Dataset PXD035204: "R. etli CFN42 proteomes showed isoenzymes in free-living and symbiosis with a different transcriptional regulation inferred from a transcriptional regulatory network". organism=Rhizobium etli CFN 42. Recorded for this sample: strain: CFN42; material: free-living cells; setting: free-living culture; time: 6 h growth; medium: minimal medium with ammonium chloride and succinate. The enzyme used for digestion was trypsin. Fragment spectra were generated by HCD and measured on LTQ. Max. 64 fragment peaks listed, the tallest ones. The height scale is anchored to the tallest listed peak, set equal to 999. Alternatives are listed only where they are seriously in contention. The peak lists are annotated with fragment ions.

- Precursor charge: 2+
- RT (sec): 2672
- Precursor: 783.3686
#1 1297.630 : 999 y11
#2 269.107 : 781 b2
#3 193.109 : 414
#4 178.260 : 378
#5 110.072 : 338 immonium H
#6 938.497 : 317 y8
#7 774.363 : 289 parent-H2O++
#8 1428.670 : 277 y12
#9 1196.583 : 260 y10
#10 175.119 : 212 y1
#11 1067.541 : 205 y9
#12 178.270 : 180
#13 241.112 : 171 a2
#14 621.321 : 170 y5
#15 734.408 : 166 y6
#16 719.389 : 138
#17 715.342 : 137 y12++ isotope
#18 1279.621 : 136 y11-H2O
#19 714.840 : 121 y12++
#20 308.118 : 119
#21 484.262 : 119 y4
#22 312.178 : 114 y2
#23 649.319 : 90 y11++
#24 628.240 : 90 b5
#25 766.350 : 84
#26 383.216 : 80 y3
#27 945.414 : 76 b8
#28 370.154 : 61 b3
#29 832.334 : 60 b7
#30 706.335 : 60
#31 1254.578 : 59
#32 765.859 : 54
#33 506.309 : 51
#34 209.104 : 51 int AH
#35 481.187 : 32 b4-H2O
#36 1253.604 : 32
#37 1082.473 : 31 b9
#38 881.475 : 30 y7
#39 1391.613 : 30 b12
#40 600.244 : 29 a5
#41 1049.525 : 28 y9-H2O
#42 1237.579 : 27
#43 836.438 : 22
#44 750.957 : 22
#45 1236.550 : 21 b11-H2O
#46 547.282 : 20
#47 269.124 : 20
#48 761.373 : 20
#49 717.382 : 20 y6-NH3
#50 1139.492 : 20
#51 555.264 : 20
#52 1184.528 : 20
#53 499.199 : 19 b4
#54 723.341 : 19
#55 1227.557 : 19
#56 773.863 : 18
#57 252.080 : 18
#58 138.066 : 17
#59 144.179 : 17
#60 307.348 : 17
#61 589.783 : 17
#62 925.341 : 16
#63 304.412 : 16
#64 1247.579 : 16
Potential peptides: {"HMTEEGFLHTAHR": "99%"}
PTMs: none; Precursor mass error: +1.4 ppm; Explained intensity: 74%; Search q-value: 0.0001; Taxon: Rhizobium etli; Measured neutral mass: 1564.723 Da; Order taken from the database: none